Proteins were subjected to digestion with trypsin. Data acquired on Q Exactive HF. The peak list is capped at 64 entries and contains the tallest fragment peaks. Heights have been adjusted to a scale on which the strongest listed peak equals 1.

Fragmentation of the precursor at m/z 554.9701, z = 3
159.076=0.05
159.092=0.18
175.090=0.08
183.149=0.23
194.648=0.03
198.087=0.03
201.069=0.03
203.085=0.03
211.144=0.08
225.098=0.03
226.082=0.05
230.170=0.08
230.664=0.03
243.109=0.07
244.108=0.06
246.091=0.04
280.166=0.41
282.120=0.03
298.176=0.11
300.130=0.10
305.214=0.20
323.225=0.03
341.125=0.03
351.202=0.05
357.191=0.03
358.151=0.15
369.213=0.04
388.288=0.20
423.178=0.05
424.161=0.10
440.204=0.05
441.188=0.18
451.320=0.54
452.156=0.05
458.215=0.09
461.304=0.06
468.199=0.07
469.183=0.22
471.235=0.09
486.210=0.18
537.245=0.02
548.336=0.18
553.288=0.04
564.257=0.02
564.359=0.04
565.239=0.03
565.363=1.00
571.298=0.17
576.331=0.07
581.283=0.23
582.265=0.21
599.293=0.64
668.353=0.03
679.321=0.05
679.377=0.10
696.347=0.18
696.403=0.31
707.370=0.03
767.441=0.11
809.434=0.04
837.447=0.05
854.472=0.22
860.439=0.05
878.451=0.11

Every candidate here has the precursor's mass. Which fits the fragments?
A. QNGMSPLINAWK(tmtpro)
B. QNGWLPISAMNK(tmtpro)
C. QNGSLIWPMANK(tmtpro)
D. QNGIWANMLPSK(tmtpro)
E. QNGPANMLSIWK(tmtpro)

Answer: B, QNGWLPISAMNK(tmtpro).

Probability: 99%
Fragment matches: y2 565.363, b5 599.293, y1 451.320, internal PIS-H2O 280.166, y3 696.403, internal LP-CO 183.149, b5-H2O 581.283, b4-NH3 469.183, y5 854.472, b5-NH3 582.265, intact tag 305.214, b6 696.347, b4 486.210, imm W 159.092, y2-NH3 548.336, a5 571.298, internal NGW 358.151, y4 767.441, b8-H2O 878.451, internal PIS 298.176, b3 300.130, y3-NH3 679.377, internal NGWL 471.235, a4 458.215, internal LP 211.144, internal AM-CO 175.090, b2 243.109, b4-H2O 468.199, internal GW 244.108, b2-NH3 226.082, y5-NH3 837.447, internal SA 159.076, b6-NH3 679.321, b7 809.434, internal MN 246.091, internal PISA 369.213, b2-H2O 225.098, a6 668.353, internal AM 203.085, b3-H2O 282.120, internal GWL 357.191